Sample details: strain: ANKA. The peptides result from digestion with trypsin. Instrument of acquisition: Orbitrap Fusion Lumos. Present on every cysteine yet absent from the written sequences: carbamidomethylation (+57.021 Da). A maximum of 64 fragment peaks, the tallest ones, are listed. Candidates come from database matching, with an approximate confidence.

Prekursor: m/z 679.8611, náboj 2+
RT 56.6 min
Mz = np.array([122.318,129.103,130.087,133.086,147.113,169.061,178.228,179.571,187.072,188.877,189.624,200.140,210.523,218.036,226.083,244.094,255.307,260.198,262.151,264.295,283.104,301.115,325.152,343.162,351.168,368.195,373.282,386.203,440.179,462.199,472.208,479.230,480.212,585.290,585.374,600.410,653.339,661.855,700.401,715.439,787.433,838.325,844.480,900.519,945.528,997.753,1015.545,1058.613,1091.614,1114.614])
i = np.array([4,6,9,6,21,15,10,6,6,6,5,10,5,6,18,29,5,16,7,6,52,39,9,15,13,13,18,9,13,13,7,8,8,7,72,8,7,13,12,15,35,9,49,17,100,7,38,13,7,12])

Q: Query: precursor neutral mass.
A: (m/z − 1.00728) × 2 = 1357.708 Da.

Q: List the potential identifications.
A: EGNLTEDNLLLK (confidence 0.99)

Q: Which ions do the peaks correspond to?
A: 945.53 is y8 | 283.10 is b3-H2O | 844.48 is y7 | 301.12 is b3 | 147.11 is y1 | 373.28 is y3 | 260.20 is y2 | 715.44 is y6 | 169.06 is b2-H2O | 1058.61 is y9 | 130.09 is y1-NH3 | 386.20 is int(GNLT) | 600.41 is y5 | 472.21 is int(EDNL) | 187.07 is b2 | 129.10 is y1-H2O
Likely co-fragmented peptide: ENVDLSDPILSR (2+, m/z 679.35): 244.09 is b2 | 262.15 is y2 | 343.16 is b3 | 585.37 is y5 | 700.40 is y6 | 787.43 is y7 | 900.52 is y8 | 1015.55 is y9 | 1114.61 is y10